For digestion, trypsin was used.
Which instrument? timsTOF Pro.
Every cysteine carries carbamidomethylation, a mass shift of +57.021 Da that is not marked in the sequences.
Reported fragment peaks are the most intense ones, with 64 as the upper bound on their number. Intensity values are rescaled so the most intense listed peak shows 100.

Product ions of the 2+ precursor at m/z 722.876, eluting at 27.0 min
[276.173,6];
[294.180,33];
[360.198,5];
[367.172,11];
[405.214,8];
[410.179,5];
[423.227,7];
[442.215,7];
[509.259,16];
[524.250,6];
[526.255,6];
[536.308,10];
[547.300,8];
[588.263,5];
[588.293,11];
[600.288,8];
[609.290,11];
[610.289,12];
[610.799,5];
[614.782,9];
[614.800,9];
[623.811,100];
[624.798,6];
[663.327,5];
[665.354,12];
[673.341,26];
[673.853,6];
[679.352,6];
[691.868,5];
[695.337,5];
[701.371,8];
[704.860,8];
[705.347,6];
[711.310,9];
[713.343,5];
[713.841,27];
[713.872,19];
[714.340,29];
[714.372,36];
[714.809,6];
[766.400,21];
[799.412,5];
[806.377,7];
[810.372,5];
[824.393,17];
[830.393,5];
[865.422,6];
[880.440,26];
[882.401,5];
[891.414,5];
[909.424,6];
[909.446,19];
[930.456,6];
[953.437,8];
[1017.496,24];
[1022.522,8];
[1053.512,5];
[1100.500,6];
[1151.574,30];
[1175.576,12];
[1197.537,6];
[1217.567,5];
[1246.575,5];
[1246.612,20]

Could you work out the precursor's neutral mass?
1443.737 Da, which is the difference m/z − 1.00728 multiplied by 2.

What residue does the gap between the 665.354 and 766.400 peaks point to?
The residue mass of threonine (T) is 101.048, which matches the gap of 101.046.

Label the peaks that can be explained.
| m/z | ion |
|---|---|
| 276.17 | y2-18 |
| 294.18 | y2 |
| 367.17 | internal AGTH |
| 405.21 | y3-18 |
| 410.18 | internal GTHN |
| 423.23 | y3 |
| 509.26 | y8^2+ |
| 536.31 | y4 |
| 547.30 | b6-18 |
| 588.29 | y10^2+ |
| 614.80 | y11-18^2+ |
| 623.81 | y11^2+ |
| 665.35 | y5 |
| 673.34 | y12^2+ |
| 679.35 | b7 |
| 713.87 | prec-18^2+ |
| 714.37 | prec-17^2+ |
| 766.40 | y6 |
| 880.44 | y7 |
| 909.45 | b9 |
| 1017.50 | y8 |
| 1022.52 | b10 |
| 1151.57 | b11 |
| 1175.58 | y10 |
| 1246.61 | y11 |

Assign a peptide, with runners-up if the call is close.
VVAGTHNTELEFK
Probability correct: 0.99

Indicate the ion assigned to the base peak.
The identity of the m/z 623.811 peak is y11^2+: the last 11 residues (AGTHNTELEFK), charge 2+.

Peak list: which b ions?
b7, b9, b10 and b11.

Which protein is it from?
Adenylate kinase 7 (BJG266_LOCUS29596, A0A815ZT70, Adineta steineri), residues 555 to 567 (not unique: other genes encoding it, 5).